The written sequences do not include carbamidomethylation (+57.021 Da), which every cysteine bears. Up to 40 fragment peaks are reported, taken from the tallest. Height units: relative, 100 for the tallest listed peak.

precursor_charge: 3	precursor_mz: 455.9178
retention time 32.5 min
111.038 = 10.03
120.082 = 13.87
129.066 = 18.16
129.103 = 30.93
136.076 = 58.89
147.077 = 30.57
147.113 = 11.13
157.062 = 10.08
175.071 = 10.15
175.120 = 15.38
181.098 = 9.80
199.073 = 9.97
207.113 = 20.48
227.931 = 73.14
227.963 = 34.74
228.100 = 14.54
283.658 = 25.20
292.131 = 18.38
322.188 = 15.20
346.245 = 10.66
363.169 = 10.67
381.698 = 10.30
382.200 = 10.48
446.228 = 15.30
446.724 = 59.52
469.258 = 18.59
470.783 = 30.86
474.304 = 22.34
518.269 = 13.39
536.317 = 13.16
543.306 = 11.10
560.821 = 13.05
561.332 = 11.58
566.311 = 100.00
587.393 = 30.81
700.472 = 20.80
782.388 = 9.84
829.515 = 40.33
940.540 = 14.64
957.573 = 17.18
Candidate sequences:
1. SSAYQELLQAKK - 99%
Mods: none
Elemental formula: C60H100N16O20
Theoretical neutral mass: 1364.7300 Da
Cleavages seen: 9 of 11
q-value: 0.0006
Precursor neutral mass: 1364.732 Da
Residues the ladder does not order: A10-K11
Peak assignments:
ion	m/z
y1-H2O	129.103
immonium Y	136.076
a2	147.077
y1	147.113
b2-H2O	157.062
b2	175.071
b3-H2O	228.100
y3	346.245
int. AYQ	363.169
y4	474.304
y9^2+	560.821
y5	587.393
y6	700.472
y7	829.515
y8-NH3	940.540
y8	957.573

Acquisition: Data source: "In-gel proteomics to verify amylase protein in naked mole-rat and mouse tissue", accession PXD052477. Species in the dataset: Mus musculus and Heterocephalus glaber. Recorded for this sample: extract: in-gel tryptic digest. Digestion enzyme: trypsin. How were the spectra acquired? On Orbitrap Exploris 480, using HCD.